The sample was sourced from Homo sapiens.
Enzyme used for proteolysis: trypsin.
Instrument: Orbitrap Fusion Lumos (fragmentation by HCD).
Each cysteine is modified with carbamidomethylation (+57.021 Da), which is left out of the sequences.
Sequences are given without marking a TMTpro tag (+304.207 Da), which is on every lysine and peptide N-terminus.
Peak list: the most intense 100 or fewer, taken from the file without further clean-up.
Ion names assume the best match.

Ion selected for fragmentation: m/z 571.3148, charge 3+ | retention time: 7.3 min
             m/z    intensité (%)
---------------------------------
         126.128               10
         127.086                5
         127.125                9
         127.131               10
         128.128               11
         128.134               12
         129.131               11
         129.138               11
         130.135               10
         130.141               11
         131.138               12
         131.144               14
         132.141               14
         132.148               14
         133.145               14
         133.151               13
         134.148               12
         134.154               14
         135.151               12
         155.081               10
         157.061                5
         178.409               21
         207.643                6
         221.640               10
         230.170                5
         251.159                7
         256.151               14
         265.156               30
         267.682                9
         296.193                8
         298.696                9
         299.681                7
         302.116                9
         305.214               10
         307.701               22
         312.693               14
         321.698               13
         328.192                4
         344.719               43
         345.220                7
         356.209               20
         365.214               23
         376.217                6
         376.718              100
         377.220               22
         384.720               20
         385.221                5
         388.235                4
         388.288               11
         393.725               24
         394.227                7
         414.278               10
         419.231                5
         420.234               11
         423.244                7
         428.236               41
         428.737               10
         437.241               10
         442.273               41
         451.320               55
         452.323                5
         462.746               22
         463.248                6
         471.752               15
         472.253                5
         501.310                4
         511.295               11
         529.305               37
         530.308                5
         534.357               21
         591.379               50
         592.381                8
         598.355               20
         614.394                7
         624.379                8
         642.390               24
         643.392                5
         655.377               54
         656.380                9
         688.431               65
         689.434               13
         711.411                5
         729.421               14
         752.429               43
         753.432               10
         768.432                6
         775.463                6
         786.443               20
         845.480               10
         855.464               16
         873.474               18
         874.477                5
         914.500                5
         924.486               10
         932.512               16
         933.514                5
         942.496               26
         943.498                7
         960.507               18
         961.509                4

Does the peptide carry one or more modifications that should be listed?
Yes, oxidation on M10.

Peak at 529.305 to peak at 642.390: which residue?
The gap comes to 113.085. The residue that fits is leucine or isoleucine (L/I), residue mass 113.084.

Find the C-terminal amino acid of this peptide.
Lysine, symbol K.

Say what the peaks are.
126.128: reporter
127.086: int(PG-CO)
127.125: reporter
127.131: reporter
128.128: reporter
128.134: reporter
129.131: reporter
129.138: reporter
130.135: reporter
130.141: reporter
131.138: reporter
131.144: reporter
132.141: reporter
132.148: reporter
133.145: reporter
133.151: reporter
134.148: reporter
134.154: reporter
135.151: reporter
155.081: int(PG)
221.640: b_1++
256.151: b_2-H2O++
265.156: b_2++
267.682: y_2-CH4SO++
296.193: y_3-CH4SO++
299.681: y_2++
302.116: int(PGM[Oxidation])
305.214: tag ion
312.693: b_3-H2O++
321.698: b_3++
328.192: y_3++
344.719: y_4-CH4SO++
345.220: y_4-CH4SO++ isotope
356.209: b_4-H2O++
365.214: b_4++
376.718: y_4++
377.220: y_4++ isotope
384.720: b_5-H2O++
385.221: b_5-H2O++ isotope
388.235: y_5-CH4SO++
393.725: b_5++
394.227: b_5++ isotope
414.278: a_1
420.234: y_5++
428.236: b_6-H2O++
428.737: b_6-H2O++ isotope
437.241: b_6++
442.273: b_1
451.320: y_1
452.323: y_1 isotope
471.752: b_7-H2O++
472.253: b_7-H2O++ isotope
501.310: a_2
511.295: b_2-H2O
529.305: b_2
530.308: b_2 isotope
534.357: y_2-CH4SO
591.379: y_3-CH4SO
592.381: y_3-CH4SO isotope
598.355: y_2
614.394: a_3
624.379: b_3-H2O
642.390: b_3
643.392: b_3 isotope
655.377: y_3
656.380: y_3 isotope
688.431: y_4-CH4SO
689.434: y_4-CH4SO isotope
711.411: b_4-H2O
729.421: b_4
752.429: y_4
753.432: y_4 isotope
768.432: b_5-H2O
775.463: y_5-CH4SO
786.443: b_5
845.480: a_6
855.464: b_6-H2O
873.474: b_6
874.477: b_6 isotope
932.512: a_7
933.514: a_7 isotope
942.496: b_7-H2O
943.498: b_7-H2O isotope
960.507: b_7
961.509: b_7 isotope

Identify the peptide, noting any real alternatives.
1) HSLSGSSPGM[Oxidation]K - 0.99

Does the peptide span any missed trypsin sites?
None.